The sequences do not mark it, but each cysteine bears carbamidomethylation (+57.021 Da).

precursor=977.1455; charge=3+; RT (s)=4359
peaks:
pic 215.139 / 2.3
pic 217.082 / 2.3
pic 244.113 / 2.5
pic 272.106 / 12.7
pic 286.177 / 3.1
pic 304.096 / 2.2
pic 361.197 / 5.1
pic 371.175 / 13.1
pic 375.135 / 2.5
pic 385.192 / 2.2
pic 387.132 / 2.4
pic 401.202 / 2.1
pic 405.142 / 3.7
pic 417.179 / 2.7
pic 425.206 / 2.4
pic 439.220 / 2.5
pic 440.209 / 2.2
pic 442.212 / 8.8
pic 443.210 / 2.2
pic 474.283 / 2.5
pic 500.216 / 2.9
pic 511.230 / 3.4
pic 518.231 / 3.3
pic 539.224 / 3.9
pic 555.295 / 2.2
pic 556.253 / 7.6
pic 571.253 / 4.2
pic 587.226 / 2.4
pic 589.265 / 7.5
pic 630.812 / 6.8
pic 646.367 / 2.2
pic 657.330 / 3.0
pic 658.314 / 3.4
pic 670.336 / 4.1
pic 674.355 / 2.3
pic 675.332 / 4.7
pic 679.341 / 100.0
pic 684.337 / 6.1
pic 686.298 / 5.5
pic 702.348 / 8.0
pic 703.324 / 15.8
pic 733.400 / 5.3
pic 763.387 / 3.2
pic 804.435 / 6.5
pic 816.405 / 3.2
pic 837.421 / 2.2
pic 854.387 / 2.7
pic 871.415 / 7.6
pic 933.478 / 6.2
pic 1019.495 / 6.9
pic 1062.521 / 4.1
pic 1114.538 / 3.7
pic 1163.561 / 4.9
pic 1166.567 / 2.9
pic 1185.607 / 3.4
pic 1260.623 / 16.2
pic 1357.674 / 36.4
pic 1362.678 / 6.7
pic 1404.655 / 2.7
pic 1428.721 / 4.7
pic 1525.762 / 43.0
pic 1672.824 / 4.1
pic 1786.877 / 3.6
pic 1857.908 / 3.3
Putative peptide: unidentified

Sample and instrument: Source organism: Caulobacter vibrioides. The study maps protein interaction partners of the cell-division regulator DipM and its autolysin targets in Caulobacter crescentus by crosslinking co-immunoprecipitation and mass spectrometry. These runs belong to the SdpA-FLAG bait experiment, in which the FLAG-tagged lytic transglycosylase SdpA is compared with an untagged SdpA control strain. The sample was digested using trypsin. These are HCD spectra acquired on Q Exactive Plus.